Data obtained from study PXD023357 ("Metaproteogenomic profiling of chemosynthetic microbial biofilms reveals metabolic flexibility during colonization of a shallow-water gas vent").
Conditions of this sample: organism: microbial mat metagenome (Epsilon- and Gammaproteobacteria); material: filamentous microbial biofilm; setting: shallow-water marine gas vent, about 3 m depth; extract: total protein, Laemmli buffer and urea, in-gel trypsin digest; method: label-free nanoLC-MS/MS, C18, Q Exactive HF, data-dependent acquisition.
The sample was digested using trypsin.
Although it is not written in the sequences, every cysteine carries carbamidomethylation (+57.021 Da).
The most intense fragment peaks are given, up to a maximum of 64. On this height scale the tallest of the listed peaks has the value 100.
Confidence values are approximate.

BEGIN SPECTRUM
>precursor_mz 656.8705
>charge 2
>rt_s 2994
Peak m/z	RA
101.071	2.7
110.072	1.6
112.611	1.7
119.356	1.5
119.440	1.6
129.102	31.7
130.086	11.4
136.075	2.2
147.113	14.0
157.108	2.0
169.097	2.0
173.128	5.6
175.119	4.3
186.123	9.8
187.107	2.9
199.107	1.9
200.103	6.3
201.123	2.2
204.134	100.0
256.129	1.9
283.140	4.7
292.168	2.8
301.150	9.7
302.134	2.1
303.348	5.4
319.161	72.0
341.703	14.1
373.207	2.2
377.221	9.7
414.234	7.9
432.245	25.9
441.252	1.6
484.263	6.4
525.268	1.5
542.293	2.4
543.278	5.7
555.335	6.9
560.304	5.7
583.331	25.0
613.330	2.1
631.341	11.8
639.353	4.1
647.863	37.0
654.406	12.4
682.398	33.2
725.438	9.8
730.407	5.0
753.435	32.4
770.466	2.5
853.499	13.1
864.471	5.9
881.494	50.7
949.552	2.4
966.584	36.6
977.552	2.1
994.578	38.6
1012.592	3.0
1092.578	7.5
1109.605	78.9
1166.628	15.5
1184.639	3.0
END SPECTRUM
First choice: RAAGQVVAQLN[Deamidated]GK
Posterior probability: 50%
Could also be: RAAGQVVAQIN[Deamidated]GK (50%)
Leucine and isoleucine cannot be told apart here.
Precursor neutral mass: 1311.726 Da
Fragment ions for the leading candidate: 147.11 [y1], 204.13 [y2], 319.16 [y3], 432.25 [y4], 560.30 [y5], 631.34 [y6], 730.41 [y7], 484.26 [b5], 583.33 [b6], 292.17 [b6++], 682.40 [b7], 341.70 [b7++], 753.44 [b8], 377.22 [b8++], 881.49 [b9], 441.25 [b9++], 994.58 [b10], 1109.61 [b11], 1166.63 [b12], 129.10 [y1-H2O], 130.09 [y1-NH3], 186.12 [y2-H2O], 187.11 [y2-NH3], 301.15 [y3-H2O], 302.13 [y3-NH3], 414.23 [y4-H2O], 543.28 [y5-NH3], 864.47 [b9-NH3], 977.55 [b10-NH3], 1092.58 [b11-NH3], 555.34 [a6], 654.41 [a7], 725.44 [a8], 853.50 [a9], 966.58 [a10], 647.86 [p-H2O++], 200.10 [internal AQ], 101.07 [imm. Q]